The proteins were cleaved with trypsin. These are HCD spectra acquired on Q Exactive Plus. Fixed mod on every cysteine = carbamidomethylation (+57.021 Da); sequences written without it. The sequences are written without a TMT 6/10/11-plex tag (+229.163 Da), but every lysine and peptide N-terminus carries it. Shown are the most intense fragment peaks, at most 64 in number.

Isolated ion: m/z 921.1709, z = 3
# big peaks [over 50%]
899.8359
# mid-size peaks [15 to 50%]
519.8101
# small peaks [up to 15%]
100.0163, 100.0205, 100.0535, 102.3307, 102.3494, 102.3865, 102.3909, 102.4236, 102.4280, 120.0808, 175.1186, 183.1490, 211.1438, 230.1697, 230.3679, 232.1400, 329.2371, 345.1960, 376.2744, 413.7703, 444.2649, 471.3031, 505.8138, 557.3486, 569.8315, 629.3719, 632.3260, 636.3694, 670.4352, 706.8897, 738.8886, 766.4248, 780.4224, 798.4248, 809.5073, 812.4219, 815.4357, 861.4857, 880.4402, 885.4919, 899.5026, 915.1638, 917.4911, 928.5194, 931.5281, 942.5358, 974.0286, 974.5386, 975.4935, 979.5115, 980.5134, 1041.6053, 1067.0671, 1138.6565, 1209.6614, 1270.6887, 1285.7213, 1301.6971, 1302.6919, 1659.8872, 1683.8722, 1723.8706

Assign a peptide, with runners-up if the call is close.
DVLIRPDGM[+15.9949]FSFPLIGEVQAVGR
Confidence: 0.99

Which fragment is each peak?
175.1186,y1
232.1400,y2
629.3719,y6
815.4357,y8
928.5194,y9
1041.6053,y10
1138.6565,y11
569.8315,y11++
1285.7213,y12
1723.8706,y16
345.1960,b1
444.2649,b2
557.3486,b3
670.4352,b4
413.7703,b5++
519.8101,b7++
738.8886,b11++
812.4219,b12++
917.4911,b14++
974.0286,b15++
1067.0671,b17++
1659.8872,y16-CH4SO
809.5073,b5-NH3
899.8359,precursor-CH4SO+++
915.1638,precursor-H2O+++
120.0808,imm(F)
230.1697,cleaved tag
974.5386,b15++ M+1
Probably mixed in: VGMDTFVPWAMK (2+, m/z 920.50): y1 376.2744, b4 632.3260, y5 861.4857, b6 880.4402, b7 979.5115